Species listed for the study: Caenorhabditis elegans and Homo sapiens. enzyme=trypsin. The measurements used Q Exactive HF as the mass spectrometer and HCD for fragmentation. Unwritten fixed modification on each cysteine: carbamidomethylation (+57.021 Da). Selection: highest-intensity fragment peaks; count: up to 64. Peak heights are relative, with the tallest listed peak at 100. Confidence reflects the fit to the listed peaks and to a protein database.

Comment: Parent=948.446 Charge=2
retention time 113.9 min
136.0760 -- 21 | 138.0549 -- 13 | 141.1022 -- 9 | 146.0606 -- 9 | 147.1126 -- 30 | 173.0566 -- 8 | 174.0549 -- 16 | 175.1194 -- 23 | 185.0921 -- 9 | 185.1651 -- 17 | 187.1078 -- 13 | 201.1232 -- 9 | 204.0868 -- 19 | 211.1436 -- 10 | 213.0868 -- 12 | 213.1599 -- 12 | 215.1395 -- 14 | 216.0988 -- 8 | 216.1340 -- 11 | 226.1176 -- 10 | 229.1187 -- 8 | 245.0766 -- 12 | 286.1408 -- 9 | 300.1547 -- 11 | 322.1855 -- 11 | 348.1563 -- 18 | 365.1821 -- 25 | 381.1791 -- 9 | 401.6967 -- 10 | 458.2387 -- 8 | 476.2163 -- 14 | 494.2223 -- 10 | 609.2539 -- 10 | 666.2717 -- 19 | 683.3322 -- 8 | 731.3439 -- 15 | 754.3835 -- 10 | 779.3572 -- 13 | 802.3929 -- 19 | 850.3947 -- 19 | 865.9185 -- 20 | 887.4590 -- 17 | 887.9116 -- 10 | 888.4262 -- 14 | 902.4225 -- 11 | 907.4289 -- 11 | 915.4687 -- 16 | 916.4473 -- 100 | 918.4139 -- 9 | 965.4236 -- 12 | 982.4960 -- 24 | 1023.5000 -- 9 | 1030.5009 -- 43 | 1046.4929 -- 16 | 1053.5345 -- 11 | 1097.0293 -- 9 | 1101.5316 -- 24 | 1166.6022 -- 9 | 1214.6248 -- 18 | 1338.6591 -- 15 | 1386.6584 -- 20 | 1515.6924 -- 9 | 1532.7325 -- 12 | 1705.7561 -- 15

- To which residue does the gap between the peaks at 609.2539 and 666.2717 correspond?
  The separation is 57.0178, consistent with glycine (G) at residue mass 57.0215.

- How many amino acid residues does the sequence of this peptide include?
  16 amino acid residues.

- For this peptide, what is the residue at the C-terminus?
  That is lysine (K).

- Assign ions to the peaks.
  y1 at 147.1126 | y2-17 at 348.1563 | y2 at 365.1821 | y3-18 at 476.2163 | y3 at 494.2223 | y4 at 609.2539 | y5 at 666.2717 | b7-64 at 754.3835 | y6 at 779.3572 | y7 at 850.3947 | prec-64(2+) at 916.4473 | y8 at 965.4236 | b9-64 at 982.4960 | b9 at 1046.4929 | b10-64 at 1053.5345 | b13-64 at 1338.6591

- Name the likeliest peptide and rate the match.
  RM[+15.9949]SQEVAIDALGDEW[+31.9898]K
Reliability: strong

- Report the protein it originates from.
  Small ribosomal subunit protein eS6 (rps-6, Q9NEN6, Caenorhabditis elegans), residues 31 to 46.